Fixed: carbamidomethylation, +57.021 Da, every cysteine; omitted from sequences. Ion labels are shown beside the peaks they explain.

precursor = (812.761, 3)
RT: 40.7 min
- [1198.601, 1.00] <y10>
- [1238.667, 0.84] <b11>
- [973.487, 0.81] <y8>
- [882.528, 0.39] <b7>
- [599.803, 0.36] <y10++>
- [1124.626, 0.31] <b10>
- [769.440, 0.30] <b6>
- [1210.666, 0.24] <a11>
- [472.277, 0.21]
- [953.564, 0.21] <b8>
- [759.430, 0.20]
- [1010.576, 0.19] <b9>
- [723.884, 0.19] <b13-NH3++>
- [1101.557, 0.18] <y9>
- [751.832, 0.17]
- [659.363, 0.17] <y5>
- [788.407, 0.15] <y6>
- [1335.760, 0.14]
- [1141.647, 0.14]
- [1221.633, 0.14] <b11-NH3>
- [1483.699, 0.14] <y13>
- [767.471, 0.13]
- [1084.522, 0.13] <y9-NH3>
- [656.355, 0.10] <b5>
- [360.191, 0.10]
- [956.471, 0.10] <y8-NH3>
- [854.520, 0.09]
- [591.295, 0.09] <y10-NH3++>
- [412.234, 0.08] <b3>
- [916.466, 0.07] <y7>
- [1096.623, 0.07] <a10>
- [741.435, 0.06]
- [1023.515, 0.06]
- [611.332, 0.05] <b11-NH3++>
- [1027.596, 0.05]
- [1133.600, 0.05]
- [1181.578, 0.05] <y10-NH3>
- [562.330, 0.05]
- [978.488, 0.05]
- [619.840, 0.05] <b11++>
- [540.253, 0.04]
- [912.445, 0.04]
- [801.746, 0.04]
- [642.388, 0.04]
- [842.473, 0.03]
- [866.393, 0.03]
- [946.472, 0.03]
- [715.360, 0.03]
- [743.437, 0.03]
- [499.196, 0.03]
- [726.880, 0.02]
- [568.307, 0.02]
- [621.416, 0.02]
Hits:
1) (fo)-NLRPFLIAGNNPQGQEWLQGR (leaning)
Neutral mass: 2435.261 Da

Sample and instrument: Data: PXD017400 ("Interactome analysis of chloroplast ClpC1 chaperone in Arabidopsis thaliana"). Organism(s): Arabidopsis thaliana. Sample conditions: material: rosette leaf, StrepTactin affinity eluate. The proteins had been digested by trypsin. Recorded on Q Exactive.